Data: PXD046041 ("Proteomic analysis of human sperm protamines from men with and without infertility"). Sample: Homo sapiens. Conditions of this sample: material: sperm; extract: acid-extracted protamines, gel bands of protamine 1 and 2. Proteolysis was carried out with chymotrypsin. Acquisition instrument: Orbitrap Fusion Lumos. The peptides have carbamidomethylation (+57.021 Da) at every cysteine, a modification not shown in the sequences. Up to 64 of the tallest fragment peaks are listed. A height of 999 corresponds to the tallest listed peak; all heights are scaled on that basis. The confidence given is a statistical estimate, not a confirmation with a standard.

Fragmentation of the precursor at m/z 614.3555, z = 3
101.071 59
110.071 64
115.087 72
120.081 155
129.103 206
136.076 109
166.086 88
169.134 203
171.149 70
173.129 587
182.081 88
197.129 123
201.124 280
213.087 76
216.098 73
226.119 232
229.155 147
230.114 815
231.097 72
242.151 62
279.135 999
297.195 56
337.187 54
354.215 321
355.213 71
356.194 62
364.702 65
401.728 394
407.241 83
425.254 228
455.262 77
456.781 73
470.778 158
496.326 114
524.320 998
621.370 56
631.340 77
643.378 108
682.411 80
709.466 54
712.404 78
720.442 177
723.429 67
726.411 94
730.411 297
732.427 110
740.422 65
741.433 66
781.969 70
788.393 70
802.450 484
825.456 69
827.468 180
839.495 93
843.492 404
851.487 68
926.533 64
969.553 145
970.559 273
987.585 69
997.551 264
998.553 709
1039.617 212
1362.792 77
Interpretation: SLSQSKVLPVPQKAVPY - secure
Mods: none; Molecular formula: C85H141N21O24; Monoisotopic mass: 1840.0458 Da; Precursor mass error: -0.6 ppm; Share of listed intensity explained: 62%; Bonds covered: 9 of 16; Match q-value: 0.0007; Protein's organism: Bos taurus; Measured neutral mass: 1840.045 Da; Residues the ladder does not order: S1-L2, S3-K6, P11-A14
Peak labels: 101.071 imm(Q), 136.076 imm(Y), 169.134 int PV-CO, 173.129 a2, 182.081 y1, 197.129 int PV, 201.124 b2, 216.098 int SQ, 226.119 int PQ, 279.135 y2, 354.215 int PQK, 401.728 y7²⁺, 425.254 int PQKA, 470.778 b9²⁺, 524.320 int PQKAV, 621.370 int PVPQKA, 631.340 b6, 712.404 b7-H2O, 723.429 b14-H2O²⁺, 730.411 b7, 732.427 b14²⁺, 781.969 b15²⁺, 802.450 y7, 843.492 b8, 998.553 y9, 1039.617 b10